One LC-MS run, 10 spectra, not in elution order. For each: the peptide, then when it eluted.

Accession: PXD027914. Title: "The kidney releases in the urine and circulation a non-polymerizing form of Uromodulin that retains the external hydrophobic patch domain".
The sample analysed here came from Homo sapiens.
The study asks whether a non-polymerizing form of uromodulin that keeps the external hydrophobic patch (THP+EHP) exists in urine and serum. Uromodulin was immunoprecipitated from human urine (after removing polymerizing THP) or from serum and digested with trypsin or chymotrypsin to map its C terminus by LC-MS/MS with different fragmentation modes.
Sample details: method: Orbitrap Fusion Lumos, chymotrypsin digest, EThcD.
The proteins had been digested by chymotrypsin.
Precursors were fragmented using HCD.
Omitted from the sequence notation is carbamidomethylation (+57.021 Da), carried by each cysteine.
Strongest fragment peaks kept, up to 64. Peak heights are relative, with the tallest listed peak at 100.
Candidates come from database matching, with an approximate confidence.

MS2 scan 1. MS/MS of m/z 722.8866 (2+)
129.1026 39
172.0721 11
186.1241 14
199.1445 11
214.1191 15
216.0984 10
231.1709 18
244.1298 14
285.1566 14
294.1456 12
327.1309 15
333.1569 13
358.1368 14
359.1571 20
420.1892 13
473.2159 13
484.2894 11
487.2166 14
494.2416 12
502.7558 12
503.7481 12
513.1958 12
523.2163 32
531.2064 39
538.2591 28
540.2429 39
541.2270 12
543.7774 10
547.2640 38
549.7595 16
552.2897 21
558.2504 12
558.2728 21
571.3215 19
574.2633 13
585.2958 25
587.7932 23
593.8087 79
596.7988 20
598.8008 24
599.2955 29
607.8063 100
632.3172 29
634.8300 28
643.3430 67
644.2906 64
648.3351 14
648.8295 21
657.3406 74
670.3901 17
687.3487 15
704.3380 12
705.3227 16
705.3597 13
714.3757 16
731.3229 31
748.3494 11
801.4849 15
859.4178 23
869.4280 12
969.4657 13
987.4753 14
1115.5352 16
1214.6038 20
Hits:
  KDDGDISKQQVVL 99%
Identified fragments:
m/z 199.1445: int. VV
m/z 231.1709: y2
m/z 244.1298: b2
m/z 359.1571: b3
m/z 484.2894: int. KQQV
m/z 494.2416: b9++
m/z 513.1958: b5-H2O
m/z 531.2064: b5
m/z 549.7595: b10-NH3++
m/z 558.2728: b10++
m/z 598.8008: b11-H2O++
m/z 599.2955: b11-NH3++
m/z 607.8063: b11++
m/z 644.2906: b6
m/z 648.3351: b12-H2O++
m/z 648.8295: b12-NH3++
m/z 657.3406: b12++
m/z 714.3757: p-NH3++
m/z 731.3229: b7
m/z 801.4849: y7
m/z 859.4178: b8
m/z 969.4657: b9-H2O
m/z 987.4753: b9
m/z 1115.5352: b10
m/z 1214.6038: b11
Eluted at 32.9 min

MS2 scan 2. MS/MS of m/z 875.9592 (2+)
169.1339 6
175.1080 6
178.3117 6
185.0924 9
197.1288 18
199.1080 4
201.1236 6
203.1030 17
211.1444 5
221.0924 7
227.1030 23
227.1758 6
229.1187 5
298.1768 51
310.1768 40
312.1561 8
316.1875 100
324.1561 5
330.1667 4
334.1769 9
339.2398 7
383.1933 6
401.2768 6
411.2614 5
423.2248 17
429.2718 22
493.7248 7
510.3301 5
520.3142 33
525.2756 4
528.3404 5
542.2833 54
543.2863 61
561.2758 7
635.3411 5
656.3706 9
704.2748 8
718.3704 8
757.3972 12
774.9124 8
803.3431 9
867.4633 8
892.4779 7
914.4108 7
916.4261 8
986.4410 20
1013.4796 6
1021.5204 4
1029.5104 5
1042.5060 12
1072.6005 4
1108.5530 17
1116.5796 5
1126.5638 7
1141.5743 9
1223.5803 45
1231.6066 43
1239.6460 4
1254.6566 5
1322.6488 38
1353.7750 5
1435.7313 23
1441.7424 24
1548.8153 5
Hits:
  TTILVDSEKEDPIKY 99%
Identified fragments:
m/z 175.1080: a2
m/z 185.0924: b2-H2O
m/z 203.1030: b2
m/z 211.1444: int. PI
m/z 227.1758: int. IL
m/z 298.1768: b3-H2O
m/z 310.1768: y2
m/z 316.1875: b3
m/z 339.2398: int. PIK
m/z 401.2768: a4
m/z 411.2614: b4-H2O
m/z 429.2718: b4
m/z 510.3301: b5-H2O
m/z 520.3142: y4
m/z 528.3404: b5
m/z 635.3411: y5
m/z 718.3704: y12++
m/z 774.9124: y13++
m/z 892.4779: y7
m/z 1021.5204: y8
m/z 1108.5530: y9
m/z 1116.5796: b10
m/z 1223.5803: y10
m/z 1231.6066: b11
m/z 1322.6488: y11
m/z 1435.7313: y12
m/z 1441.7424: b13
m/z 1548.8153: y13
Eluted at 66.1 min

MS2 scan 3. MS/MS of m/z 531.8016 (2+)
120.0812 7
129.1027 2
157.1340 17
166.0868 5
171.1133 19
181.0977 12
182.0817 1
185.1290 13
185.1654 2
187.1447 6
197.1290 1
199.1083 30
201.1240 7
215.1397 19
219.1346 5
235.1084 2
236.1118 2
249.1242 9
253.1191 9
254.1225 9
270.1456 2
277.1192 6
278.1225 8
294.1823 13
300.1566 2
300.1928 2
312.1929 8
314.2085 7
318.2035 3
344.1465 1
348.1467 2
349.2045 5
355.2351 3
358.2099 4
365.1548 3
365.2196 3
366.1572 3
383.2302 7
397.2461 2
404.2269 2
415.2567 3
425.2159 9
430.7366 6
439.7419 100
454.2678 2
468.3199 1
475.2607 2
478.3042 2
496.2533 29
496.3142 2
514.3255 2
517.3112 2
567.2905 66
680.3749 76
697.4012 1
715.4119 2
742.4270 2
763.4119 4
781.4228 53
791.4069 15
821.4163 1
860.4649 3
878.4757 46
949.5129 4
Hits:
  LAPTLAASRY 99%
Identified fragments:
m/z 157.1340: a2
m/z 171.1133: int. PT-CO
m/z 181.0977: int. PT-H2O
m/z 182.0817: y1
m/z 185.1290: b2
m/z 187.1447: int. TL-CO
m/z 197.1290: int. TL-H2O
m/z 199.1083: int. PT
m/z 215.1397: int. TL
m/z 270.1456: int. APT
m/z 294.1823: int. PTL-H2O
m/z 312.1929: int. PTL
m/z 355.2351: a4
m/z 365.2196: b4-H2O
m/z 383.2302: b4
m/z 425.2159: y3
m/z 430.7366: y8-H2O++
m/z 439.7419: y8++
m/z 454.2678: int. PTLAA
m/z 468.3199: a5
m/z 475.2607: y9++
m/z 478.3042: b5-H2O
m/z 496.2533: y4
m/z 496.3142: b5
m/z 567.2905: y5
m/z 680.3749: y6
m/z 763.4119: y7-H2O
m/z 781.4228: y7
m/z 860.4649: y8-H2O
m/z 878.4757: y8
m/z 949.5129: y9
Eluted at 36.7 min

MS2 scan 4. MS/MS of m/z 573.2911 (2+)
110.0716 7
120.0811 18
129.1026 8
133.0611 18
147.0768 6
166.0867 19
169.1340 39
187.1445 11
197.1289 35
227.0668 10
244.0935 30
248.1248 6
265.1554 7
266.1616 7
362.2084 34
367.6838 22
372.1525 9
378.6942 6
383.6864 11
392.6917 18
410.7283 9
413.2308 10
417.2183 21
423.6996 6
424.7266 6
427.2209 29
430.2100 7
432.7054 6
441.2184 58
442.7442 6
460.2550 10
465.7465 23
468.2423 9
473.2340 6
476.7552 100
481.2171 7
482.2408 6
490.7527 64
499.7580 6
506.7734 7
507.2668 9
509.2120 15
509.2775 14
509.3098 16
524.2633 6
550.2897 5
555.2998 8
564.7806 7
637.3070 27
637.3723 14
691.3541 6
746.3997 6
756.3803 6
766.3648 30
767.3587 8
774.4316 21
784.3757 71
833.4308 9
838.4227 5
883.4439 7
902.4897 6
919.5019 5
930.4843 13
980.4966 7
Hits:
  DQQHKFPVF 99%
Identified fragments:
m/z 110.0716: immonium H
m/z 120.0811: immonium F
m/z 166.0867: y1
m/z 169.1340: int. PV-CO
m/z 197.1289: int. PV
m/z 227.0668: b2-NH3
m/z 244.0935: b2
m/z 265.1554: y2
m/z 266.1616: int. HK
m/z 362.2084: y3
m/z 372.1525: b3
m/z 383.6864: b6-H2O++
m/z 392.6917: b6++
m/z 413.2308: int. HKF
m/z 432.7054: b7-NH3++
m/z 441.2184: b7++
m/z 481.2171: a4
m/z 482.2408: b8-NH3++
m/z 490.7527: b8++
m/z 507.2668: y8-NH3++
m/z 509.2120: b4
m/z 509.2775: y4
m/z 564.7806: p-NH3++
m/z 637.3070: b5
m/z 637.3723: y5
m/z 756.3803: a6
m/z 766.3648: b6-H2O
m/z 774.4316: y6
m/z 784.3757: b6
m/z 902.4897: y7
m/z 980.4966: b8
Eluted at 44.9 min

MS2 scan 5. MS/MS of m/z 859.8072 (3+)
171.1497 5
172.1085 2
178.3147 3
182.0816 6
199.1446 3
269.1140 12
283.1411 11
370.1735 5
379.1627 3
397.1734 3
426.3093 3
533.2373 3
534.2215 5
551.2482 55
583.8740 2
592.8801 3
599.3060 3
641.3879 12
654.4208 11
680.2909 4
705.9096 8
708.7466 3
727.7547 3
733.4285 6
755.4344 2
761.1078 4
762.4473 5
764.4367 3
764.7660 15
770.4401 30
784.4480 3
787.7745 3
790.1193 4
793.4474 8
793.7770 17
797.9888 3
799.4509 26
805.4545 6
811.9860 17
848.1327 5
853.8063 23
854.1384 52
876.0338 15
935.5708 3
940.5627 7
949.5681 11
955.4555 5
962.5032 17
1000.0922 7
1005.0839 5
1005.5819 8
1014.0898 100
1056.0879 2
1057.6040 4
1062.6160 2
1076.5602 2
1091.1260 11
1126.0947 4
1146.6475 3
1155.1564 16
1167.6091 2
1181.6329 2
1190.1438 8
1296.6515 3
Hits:
  VVKVIDRLSRDELVKFEPGQSY 99%
Identified fragments:
m/z 171.1497: a2
m/z 182.0816: y1
m/z 199.1446: b2
m/z 269.1140: y2
m/z 283.1411: int. PGQ
m/z 370.1735: int. PGQS
m/z 379.1627: y3-H2O
m/z 397.1734: y3
m/z 426.3093: b4
m/z 533.2373: y5-H2O
m/z 534.2215: y5-NH3
m/z 551.2482: y5
m/z 583.8740: b10++
m/z 641.3879: b11++
m/z 654.4208: b6
m/z 680.2909: y6
m/z 705.9096: b12++
m/z 762.4473: b13++
m/z 811.9860: b14++
m/z 853.8063: p-H2O+++
m/z 854.1384: p-NH3+++
m/z 876.0338: b15++
m/z 940.5627: b16-H2O++
m/z 949.5681: b16++
m/z 955.4555: y8
m/z 962.5032: y16++
m/z 1005.0839: b17-H2O++
m/z 1005.5819: b17-NH3++
m/z 1014.0898: b17++
m/z 1062.6160: b18++
m/z 1076.5602: y18++
m/z 1091.1260: b19++
m/z 1126.0947: y19++
m/z 1146.6475: b20-NH3++
m/z 1155.1564: b20++
m/z 1167.6091: y10
m/z 1181.6329: y20-NH3++
m/z 1190.1438: y20++
m/z 1296.6515: y11
Eluted at 84.7 min

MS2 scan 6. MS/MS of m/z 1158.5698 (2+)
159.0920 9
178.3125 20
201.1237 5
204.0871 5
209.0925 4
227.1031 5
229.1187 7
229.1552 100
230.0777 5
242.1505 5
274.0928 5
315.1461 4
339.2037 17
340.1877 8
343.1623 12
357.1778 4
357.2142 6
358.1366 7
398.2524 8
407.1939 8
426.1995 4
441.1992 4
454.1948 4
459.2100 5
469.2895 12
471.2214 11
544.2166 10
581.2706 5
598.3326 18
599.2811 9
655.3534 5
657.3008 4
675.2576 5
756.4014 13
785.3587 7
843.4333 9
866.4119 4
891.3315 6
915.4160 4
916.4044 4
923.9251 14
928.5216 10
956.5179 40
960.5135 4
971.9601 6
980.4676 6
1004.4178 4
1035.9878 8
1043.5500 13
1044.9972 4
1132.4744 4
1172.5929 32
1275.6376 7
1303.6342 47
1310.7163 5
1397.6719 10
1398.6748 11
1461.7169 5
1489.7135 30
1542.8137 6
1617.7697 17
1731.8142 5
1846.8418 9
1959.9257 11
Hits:
  RQIAEGTSISEMWQNDLQPL 99%
Identified fragments:
m/z 159.0920: immonium W
m/z 201.1237: int. SI
m/z 229.1187: int. DL
m/z 229.1552: y2
m/z 230.0777: int. ND
m/z 242.1505: int. QI
m/z 315.1461: int. WQ
m/z 339.2037: y3-H2O
m/z 340.1877: y3-NH3
m/z 343.1623: int. NDL
m/z 357.1778: int. DLQ
m/z 357.2142: y3
m/z 358.1366: int. QND
m/z 398.2524: b3
m/z 469.2895: b4
m/z 471.2214: int. QNDL
m/z 544.2166: int. WQND
m/z 598.3326: b5
m/z 655.3534: b6
m/z 756.4014: b7
m/z 843.4333: b8
m/z 866.4119: b15++
m/z 915.4160: b16-NH3++
m/z 923.9251: b16++
m/z 928.5216: a9
m/z 956.5179: b9
m/z 971.9601: b17-NH3++
m/z 980.4676: b17++
m/z 1035.9878: b18-NH3++
m/z 1043.5500: b10
m/z 1172.5929: b11
m/z 1275.6376: a12
m/z 1303.6342: b12
m/z 1461.7169: a13
m/z 1489.7135: b13
m/z 1617.7697: b14
m/z 1731.8142: b15
m/z 1846.8418: b16
m/z 1959.9257: b17
Eluted at 128.8 min

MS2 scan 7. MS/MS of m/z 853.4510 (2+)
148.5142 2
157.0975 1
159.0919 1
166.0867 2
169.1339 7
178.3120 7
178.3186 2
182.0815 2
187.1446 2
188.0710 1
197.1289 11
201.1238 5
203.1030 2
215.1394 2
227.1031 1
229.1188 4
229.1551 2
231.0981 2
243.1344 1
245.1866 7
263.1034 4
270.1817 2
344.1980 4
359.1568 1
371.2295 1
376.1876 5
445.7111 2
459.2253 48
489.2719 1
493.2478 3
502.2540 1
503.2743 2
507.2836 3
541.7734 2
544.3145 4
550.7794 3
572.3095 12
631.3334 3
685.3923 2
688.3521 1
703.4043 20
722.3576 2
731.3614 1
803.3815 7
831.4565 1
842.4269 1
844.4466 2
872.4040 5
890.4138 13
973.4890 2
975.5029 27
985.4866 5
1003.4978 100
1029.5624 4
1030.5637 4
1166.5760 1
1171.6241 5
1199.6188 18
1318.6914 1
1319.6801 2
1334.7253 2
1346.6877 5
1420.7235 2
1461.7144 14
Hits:
  RQAFQGDSIPVFDLL 99%
Identified fragments:
m/z 169.1339: int. PV-CO
m/z 197.1289: int. PV
m/z 201.1238: int. SI
m/z 229.1188: int. DL
m/z 245.1866: y2
m/z 263.1034: int. FD
m/z 344.1980: int. PVF
m/z 376.1876: int. FDL
m/z 445.7111: b8++
m/z 459.2253: int. PVFD
m/z 489.2719: y4-H2O
m/z 493.2478: b9-H2O++
m/z 502.2540: b9++
m/z 503.2743: b4
m/z 507.2836: y4
m/z 541.7734: b10-H2O++
m/z 550.7794: b10++
m/z 572.3095: int. PVFDL
m/z 631.3334: b5
m/z 685.3923: y6-H2O
m/z 688.3521: b6
m/z 703.4043: y6
m/z 722.3576: b13-H2O++
m/z 731.3614: b13++
m/z 803.3815: b7
m/z 844.4466: p-H2O++
m/z 872.4040: b8-H2O
m/z 890.4138: b8
m/z 975.5029: a9
m/z 985.4866: b9-H2O
m/z 1003.4978: b9
m/z 1171.6241: a11
m/z 1199.6188: b11
m/z 1318.6914: a12
m/z 1346.6877: b12
m/z 1461.7144: b13
Eluted at 149.8 min

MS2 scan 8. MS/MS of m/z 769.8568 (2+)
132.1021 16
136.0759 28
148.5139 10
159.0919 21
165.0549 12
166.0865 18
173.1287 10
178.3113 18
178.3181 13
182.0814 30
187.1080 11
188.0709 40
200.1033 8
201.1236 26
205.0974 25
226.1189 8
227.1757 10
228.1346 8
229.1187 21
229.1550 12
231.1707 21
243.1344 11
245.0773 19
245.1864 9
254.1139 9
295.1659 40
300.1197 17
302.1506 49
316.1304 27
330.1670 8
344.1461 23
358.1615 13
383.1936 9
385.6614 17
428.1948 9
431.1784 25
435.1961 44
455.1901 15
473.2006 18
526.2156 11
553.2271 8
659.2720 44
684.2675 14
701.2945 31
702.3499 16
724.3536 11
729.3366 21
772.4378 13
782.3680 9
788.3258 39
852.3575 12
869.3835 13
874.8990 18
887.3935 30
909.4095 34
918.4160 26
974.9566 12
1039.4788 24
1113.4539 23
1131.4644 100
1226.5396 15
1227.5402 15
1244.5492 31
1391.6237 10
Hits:
  QAASDPMSVEDLLY 99%
Identified fragments:
m/z 136.0759: immonium Y
m/z 182.0814: y1
m/z 200.1033: b2
m/z 254.1139: b3-NH3
m/z 295.1659: y2
m/z 300.1197: int. SDP
m/z 316.1304: int. PMS
m/z 344.1461: int. VED
m/z 358.1615: int. EDL
m/z 431.1784: int. SVED
m/z 455.1901: b5-H2O
m/z 473.2006: b5
m/z 553.2271: b6-NH3
m/z 659.2720: int. PMSVED
m/z 684.2675: b7-NH3
m/z 701.2945: b7
m/z 788.3258: b8
m/z 869.3835: b9-H2O
m/z 887.3935: b9
m/z 1113.4539: b11-H2O
m/z 1131.4644: b11
m/z 1226.5396: b12-H2O
m/z 1227.5402: b12-H2O isotope
m/z 1244.5492: b12
Eluted at 133.8 min

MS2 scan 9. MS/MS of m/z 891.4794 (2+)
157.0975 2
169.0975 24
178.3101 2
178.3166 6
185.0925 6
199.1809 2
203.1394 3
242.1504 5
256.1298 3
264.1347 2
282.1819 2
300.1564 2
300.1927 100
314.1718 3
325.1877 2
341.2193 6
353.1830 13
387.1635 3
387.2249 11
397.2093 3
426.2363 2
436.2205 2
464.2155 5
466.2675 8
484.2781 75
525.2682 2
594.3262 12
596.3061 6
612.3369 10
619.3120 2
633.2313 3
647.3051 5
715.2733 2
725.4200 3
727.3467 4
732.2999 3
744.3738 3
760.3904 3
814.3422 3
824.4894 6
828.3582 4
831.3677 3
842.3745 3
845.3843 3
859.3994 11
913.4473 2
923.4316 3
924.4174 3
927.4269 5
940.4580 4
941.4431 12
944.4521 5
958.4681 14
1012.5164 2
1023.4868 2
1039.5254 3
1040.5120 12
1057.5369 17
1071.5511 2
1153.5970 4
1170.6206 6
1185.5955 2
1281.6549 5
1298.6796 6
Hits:
  LLNSNAMDVVLQPSPAL 99%
Identified fragments:
m/z 157.0975: int. PS-CO
m/z 169.0975: int. PA
m/z 185.0925: int. PS
m/z 199.1809: a2
m/z 203.1394: y2
m/z 242.1504: int. LQ
m/z 256.1298: int. SPA
m/z 282.1819: y3-H2O
m/z 300.1927: y3
m/z 314.1718: int. DVV
m/z 341.2193: b3
m/z 353.1830: int. PSPA
m/z 387.1635: int. NSNA
m/z 387.2249: y4
m/z 426.2363: int. LQPS
m/z 466.2675: y5-H2O
m/z 484.2781: y5
m/z 525.2682: b5-NH3
m/z 594.3262: y6-H2O
m/z 596.3061: b6-NH3
m/z 612.3369: y6
m/z 725.4200: y7
m/z 727.3467: b7-NH3
m/z 744.3738: b7
m/z 824.4894: y8
m/z 842.3745: b8-NH3
m/z 859.3994: b8
m/z 940.4580: b9-H2O
m/z 941.4431: b9-NH3
m/z 958.4681: b9
m/z 1039.5254: b10-H2O
m/z 1040.5120: b10-NH3
m/z 1057.5369: b10
m/z 1153.5970: b11-NH3
m/z 1170.6206: b11
m/z 1281.6549: b12-NH3
m/z 1298.6796: b12
Eluted at 136.2 min

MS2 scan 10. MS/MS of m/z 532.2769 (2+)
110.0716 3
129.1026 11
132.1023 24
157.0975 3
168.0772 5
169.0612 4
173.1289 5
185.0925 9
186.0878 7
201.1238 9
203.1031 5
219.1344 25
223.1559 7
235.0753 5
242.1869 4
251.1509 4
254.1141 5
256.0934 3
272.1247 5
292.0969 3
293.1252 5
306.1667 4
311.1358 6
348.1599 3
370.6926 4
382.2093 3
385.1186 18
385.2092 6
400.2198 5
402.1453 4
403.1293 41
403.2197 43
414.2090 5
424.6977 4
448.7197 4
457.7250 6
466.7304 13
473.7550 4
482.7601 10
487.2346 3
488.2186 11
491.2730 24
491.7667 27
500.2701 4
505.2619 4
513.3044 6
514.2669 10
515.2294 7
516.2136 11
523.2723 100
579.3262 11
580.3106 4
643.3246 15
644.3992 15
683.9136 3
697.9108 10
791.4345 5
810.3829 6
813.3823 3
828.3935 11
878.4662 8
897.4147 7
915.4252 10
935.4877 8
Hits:
  QGSM[Oxidation]LKPSSL 99%
Identified fragments:
m/z 132.1023: y1
m/z 157.0975: int. PS-CO
m/z 168.0772: b2-H2O
m/z 169.0612: b2-NH3
m/z 185.0925: int. PS
m/z 186.0878: b2
m/z 201.1238: y2-H2O
m/z 219.1344: y2
m/z 235.0753: int. SM[Oxidation]
m/z 242.1869: int. LK
m/z 254.1141: int. PSS-H2O
m/z 256.0934: b3-NH3
m/z 272.1247: int. PSS
m/z 292.0969: int. GSM[Oxidation]
m/z 306.1667: y3
m/z 348.1599: int. SM[Oxidation]L
m/z 370.6926: b7-H2O++
m/z 385.2092: y4-H2O
m/z 400.2198: int. KPSS
m/z 402.1453: b4-H2O
m/z 403.1293: b4-NH3
m/z 403.2197: y4
m/z 414.2090: b8-H2O++
m/z 457.7250: b9-H2O++
m/z 466.7304: b9++
m/z 513.3044: y5-H2O
m/z 515.2294: b5-H2O
m/z 516.2136: b5-NH3
m/z 523.2723: p-H2O++
m/z 643.3246: b6-H2O
m/z 644.3992: y6
m/z 791.4345: y7
m/z 828.3935: b8-NH3
m/z 878.4662: y8
m/z 915.4252: b9-NH3
m/z 935.4877: y9
Eluted at 17.9 min